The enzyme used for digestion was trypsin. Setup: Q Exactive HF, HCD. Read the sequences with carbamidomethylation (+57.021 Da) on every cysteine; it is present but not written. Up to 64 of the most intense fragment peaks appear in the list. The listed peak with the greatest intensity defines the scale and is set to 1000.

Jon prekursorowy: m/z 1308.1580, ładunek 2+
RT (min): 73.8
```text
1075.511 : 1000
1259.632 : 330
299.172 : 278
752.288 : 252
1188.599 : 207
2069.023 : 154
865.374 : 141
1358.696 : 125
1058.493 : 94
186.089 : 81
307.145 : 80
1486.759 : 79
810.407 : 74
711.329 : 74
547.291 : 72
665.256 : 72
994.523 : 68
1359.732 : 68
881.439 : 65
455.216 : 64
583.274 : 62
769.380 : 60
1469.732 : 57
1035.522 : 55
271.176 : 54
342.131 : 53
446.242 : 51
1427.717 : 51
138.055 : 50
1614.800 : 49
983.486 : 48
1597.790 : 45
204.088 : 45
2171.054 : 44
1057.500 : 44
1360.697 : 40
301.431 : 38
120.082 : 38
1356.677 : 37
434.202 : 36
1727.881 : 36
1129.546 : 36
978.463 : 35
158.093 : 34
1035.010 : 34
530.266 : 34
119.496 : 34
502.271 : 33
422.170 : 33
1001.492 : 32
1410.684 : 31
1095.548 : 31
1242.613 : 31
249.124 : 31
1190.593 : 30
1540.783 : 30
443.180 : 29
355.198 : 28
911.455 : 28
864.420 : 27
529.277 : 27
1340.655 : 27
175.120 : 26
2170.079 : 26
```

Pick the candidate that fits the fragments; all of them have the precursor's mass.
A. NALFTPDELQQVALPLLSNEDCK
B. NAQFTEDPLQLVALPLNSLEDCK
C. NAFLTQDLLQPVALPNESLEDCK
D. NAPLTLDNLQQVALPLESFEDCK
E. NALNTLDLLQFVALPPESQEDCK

The answer is A. Matching the b and y ions to the spectrum gives 25 for A, 12 for B, 8 for C, 3 for D and 4 for E.

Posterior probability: 99%
Peak annotations: 1075.511 y9 | 1259.632 y11 | 299.172 b3 | 752.288 y6 | 1188.599 y10 | 2069.023 y18 | 865.374 y7 | 1358.696 y12 | 1058.493 y9-NH3 | 186.089 b2 | 307.145 y2 | 1486.759 y13 | 711.329 int PDELQQ | 547.291 b5 | 665.256 y5 | 455.216 int PDEL | 583.274 int PDELQ | 1469.732 y13-NH3 | 271.176 a3 | 342.131 int PDE | 446.242 b4 | 1427.717 b13 | 1614.800 y14 | 983.486 b9-H2O | 1597.790 y14-NH3 | 1057.500 y9-H2O | 120.082 Imm-F | 1356.677 b12 | 1727.881 y15 | 1129.546 b10 | 978.463 y8 | 158.093 a2 | 1035.010 y18²⁺ | 530.266 b5-NH3 | 422.170 y3 | 1001.492 b9 | 1410.684 b13-NH3 | 1242.613 y11-NH3 | 249.124 int FT | 1540.783 b14 | 443.180 int TPDE | 529.277 b5-H2O | 2170.079 y19